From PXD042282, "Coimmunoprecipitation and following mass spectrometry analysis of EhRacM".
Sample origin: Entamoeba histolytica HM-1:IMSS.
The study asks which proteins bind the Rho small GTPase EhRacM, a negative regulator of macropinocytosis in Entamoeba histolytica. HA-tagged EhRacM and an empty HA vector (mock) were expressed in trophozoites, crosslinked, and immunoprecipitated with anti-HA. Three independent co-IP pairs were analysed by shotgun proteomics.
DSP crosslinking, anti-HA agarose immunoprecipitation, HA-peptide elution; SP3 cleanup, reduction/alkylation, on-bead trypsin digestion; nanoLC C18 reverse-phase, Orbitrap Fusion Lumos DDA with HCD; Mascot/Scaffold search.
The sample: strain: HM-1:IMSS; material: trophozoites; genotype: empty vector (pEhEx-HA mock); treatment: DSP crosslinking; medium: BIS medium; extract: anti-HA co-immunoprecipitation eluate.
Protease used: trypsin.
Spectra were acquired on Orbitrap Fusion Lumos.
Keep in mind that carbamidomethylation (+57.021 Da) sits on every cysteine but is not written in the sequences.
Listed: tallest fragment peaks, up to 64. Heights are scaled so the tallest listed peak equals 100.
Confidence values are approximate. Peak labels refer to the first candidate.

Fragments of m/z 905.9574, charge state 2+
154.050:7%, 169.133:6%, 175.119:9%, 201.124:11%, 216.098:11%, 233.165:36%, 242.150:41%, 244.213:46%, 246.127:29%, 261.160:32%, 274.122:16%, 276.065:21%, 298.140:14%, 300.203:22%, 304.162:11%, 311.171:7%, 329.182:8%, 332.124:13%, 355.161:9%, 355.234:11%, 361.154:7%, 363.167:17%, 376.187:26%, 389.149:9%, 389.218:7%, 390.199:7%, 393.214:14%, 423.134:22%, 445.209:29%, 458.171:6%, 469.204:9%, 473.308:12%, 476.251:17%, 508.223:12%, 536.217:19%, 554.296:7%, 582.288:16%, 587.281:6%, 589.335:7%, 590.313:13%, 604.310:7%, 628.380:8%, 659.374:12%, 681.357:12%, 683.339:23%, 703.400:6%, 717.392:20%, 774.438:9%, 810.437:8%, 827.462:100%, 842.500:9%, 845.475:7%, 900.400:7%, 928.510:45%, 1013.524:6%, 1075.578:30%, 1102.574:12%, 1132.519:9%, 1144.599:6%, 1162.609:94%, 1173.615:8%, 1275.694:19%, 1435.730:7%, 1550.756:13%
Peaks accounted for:
* 473.31 = y4
* 659.37 = y6
* 827.46 = y8
* 928.51 = y9
* 1075.58 = y10
* 1162.61 = y11
* 1275.69 = y12
* 1435.73 = y13
* 1550.76 = y14
* 261.16 = b2
* 376.19 = b3
* 536.22 = b4
* 810.44 = y8-17
* 1144.60 = y11-18
* 233.17 = a2
* 508.22 = a4
* 201.12 = IS internal
* 246.13 = CI-28 internal
* 274.12 = CI internal
* 276.07 = DC internal
* 355.16 = PAGE internal
* 361.15 = CIS internal
* 389.15 = DCI internal
* 423.13 = FDC internal
* 469.20 = PAGEN internal
* 582.29 = PAGENL internal
Call: IFDCISFTPAGENLVK
Match probability: 99%
Could also be: nothing close
Share of listed intensity explained: 56%
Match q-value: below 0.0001
Source protein: Uncharacterized protein (EHI_143640, C4M810)
Residues: 232-247
Precursor neutral mass: 1809.900 Da
Further peaks fit a co-eluting peptide: GIYAAGNQLHVHDLADEASNEGAIAGEAAALSLGGEK, 4+, precursor 905.70. Ions: y4 390.20, b5 476.25, y6 590.31, y7 703.40, y8 774.44, y9 845.48, y12 1102.57, y13 1173.62